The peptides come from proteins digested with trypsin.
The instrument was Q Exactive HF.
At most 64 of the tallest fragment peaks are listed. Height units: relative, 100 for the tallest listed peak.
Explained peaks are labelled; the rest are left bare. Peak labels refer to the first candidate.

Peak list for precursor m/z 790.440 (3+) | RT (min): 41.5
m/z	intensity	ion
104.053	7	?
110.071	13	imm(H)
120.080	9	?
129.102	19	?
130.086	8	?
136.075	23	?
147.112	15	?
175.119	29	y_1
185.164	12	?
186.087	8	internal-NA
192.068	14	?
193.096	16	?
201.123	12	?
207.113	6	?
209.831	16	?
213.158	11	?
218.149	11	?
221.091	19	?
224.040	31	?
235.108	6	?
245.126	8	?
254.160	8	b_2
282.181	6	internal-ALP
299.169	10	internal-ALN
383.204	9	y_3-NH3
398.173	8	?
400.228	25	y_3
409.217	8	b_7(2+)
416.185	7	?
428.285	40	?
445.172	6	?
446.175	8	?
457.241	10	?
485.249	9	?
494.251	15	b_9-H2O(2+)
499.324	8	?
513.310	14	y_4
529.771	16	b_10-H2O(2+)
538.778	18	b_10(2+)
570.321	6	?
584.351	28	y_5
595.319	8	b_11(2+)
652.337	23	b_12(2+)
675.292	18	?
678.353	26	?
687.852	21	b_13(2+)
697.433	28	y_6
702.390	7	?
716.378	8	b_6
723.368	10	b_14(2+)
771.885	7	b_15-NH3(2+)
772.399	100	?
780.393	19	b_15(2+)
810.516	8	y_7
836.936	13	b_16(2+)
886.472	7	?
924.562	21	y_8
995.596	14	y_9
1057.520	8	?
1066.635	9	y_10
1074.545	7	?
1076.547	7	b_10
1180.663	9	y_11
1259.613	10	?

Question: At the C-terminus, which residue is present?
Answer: R, arginine.

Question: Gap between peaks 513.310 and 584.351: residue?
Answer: A gap of 71.041 fits alanine (A), residue mass 71.037.

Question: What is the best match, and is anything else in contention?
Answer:
1. PRPLHDTSTALNAANLLALPQR [firm, 99%]

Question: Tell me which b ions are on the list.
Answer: b2, b6, b7, b10, b11, b12, b13, b14, b15 and b16.

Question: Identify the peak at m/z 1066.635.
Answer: m/z 1066.635: y_10, the last 10 residues (AANLLALPQR), charge 1+.